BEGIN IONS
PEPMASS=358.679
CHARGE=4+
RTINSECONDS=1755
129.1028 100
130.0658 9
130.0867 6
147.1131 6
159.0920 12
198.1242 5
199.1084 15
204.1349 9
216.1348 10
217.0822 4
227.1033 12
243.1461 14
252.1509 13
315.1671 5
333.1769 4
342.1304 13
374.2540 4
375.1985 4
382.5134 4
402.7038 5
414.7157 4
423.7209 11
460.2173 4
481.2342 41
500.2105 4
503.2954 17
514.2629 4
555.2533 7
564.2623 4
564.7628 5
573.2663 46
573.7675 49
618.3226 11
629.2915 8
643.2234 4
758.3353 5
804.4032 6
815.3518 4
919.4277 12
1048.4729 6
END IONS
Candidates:
  ASKPEDWDERAK (confidence 99%)
Elemental formula: C61H94N18O22
Theoretical neutral mass: 1430.6790 Da
Share of listed intensity explained: 67%
Bond coverage: 8 of 11
From protein: Calreticulin (CALR, P27797)
Protein positions: 213-224
Protein's organism: Homo sapiens
Precursor neutral mass: 1430.687 Da
Stretches of unproven order: A1-K3, R10-A11
Peak identities: 129.10: y1-18 | 573.77: y9^2+ isotope | 573.27: y9^2+ | 503.30: y4 | 243.15: y4-18^2+ | 342.13: int(PED) | 252.15: y4^2+ | 919.43: y7 | 159.09: imm(W) | 618.32: y5 | 130.09: y1-17 | 1048.47: y8 | 804.40: y6 | 147.11: y1 | 564.76: y9-18^2+ isotope | 402.70: y6^2+ | 382.51: y9^3+ | 374.25: y3 | 564.26: y9-18^2+ | 460.22: y7^2+

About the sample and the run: Organism: Homo sapiens. Recorded for this sample: method: Q Exactive, LC-MS/MS. Frag. method: HCD.